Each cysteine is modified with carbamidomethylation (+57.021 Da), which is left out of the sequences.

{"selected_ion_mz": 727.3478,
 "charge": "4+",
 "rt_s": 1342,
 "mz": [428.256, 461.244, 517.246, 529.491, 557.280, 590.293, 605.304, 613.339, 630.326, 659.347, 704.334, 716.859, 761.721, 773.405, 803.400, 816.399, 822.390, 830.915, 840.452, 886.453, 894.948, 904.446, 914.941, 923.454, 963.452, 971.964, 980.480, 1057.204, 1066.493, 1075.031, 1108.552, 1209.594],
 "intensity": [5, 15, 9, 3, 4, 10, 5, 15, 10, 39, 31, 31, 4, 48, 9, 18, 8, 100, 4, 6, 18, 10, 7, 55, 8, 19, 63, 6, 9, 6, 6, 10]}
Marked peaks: y4 461.244, y5 590.293, y6 704.334, y7 803.400, y8 904.446, y12^2 659.347, y13^2 716.859, y14^2 773.405, y15^2 830.915, y16^2 894.948, y17^2 923.454, y18^2 980.480, b5 517.246, b6 630.326, b8 816.399, y8-H2O 886.453, y15-NH3^2 822.390, y17-NH3^2 914.941, y18-NH3^2 971.964
Rank 1: AMKDAIEGMNGQDLDGRSITVNEAQSR (almost certain)
PTMs: none
Chemical formula: C116H196N38O45S2
Calculated monoisotopic mass: 2905.3658 Da
Explained intensity: 85%
Observed mass: 2905.362 Da
Order not fixed by the main ion series: A1-A5, E7-G8, G16-I19, A24-R27

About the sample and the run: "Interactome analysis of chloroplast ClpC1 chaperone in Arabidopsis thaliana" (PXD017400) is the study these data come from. Species of origin: Arabidopsis thaliana. The sample: material: rosette leaf, StrepTactin affinity eluate. Proteins were digested with trypsin. The instrument used was Q Exactive.